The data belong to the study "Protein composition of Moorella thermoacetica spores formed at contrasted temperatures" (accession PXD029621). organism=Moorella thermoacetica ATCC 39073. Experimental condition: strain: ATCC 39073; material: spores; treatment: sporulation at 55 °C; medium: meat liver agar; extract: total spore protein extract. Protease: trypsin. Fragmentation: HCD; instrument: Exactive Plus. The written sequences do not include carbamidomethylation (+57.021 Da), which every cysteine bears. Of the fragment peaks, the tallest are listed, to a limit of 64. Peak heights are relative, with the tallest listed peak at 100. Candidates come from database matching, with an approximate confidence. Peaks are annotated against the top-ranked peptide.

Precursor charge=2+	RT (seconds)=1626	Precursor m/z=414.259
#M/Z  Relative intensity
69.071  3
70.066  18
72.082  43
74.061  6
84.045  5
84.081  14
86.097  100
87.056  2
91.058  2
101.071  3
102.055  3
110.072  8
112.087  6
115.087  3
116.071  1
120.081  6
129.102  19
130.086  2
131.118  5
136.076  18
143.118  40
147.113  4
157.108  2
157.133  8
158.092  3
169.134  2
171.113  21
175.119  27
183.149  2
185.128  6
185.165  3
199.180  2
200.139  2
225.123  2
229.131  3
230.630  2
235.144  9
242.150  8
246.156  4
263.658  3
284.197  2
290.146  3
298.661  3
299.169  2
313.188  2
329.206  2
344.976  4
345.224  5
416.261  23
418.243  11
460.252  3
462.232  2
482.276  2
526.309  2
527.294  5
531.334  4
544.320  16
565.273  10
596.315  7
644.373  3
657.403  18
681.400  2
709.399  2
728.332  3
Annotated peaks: 175.119: y1 +R; 246.156: y2 +A; 345.224: y3 +V; 416.261: y4 +A; 544.320: y5 +Q; 657.403: y6 +L; 329.206: y6^2+; 171.113: b2 +AV; 284.197: b3 +L; 157.108: y1-H2O; 158.092: y1-NH3; 229.131: y2-NH3; 527.294: y5-NH3; 143.118: a2; 242.150: int. LQ; 299.169: int. QAV; 313.188: int. LQA; 72.082: immonium V; 84.045: immonium Q-NH3; 86.097: immonium L/I; 101.071: immonium Q; 112.087: immonium R-NH3
ID: AVLQAVAR (0.99)
Mods: none
Elemental formula: C36H66N12O10
Explained intensity: 61%
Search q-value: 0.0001
Order not shown by the fragments: A1-V2